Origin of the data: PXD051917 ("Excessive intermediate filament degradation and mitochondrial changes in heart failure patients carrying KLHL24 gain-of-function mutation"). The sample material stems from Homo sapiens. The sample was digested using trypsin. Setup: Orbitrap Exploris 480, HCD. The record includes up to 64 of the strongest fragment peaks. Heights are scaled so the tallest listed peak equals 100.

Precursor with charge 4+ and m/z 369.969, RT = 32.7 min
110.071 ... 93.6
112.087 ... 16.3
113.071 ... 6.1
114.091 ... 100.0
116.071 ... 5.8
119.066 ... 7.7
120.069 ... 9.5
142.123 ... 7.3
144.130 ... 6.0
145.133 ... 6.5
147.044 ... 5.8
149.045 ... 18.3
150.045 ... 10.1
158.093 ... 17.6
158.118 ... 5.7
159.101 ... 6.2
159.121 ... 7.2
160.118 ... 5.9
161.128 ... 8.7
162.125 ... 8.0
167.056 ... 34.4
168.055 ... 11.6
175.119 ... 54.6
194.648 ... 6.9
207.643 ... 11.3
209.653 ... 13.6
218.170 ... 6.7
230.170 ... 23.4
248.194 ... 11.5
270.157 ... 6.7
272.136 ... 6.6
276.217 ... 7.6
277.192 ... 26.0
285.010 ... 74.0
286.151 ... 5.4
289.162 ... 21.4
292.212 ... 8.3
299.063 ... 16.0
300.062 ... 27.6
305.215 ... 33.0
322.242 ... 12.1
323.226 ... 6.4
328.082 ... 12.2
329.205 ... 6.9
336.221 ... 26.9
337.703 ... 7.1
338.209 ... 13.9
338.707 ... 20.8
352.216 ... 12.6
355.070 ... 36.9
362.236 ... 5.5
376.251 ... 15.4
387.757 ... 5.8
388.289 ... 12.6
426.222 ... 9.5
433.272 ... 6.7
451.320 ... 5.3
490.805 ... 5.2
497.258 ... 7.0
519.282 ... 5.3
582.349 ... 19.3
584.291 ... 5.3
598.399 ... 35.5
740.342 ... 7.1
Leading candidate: [TMTpro]-K[TMTpro]ENAHNR (0.99)
Molecular formula: C50[13C]14H107N17[15N]4O18 | Calculated monoisotopic mass: 1475.8454 Da | Share of listed intensity explained: 26% | Bond coverage: 5 of 6 | Observed mass: 1475.847 Da | Stretches of unproven order: E2-N3
Peak identities:
110.07  imm. H
175.12  y1
305.22  intact tag
289.16  y2
158.09  y1-NH3
112.09  imm. R-NH3
426.22  y3
740.34  y6
497.26  y4
272.14  y2-NH3
490.81  b3++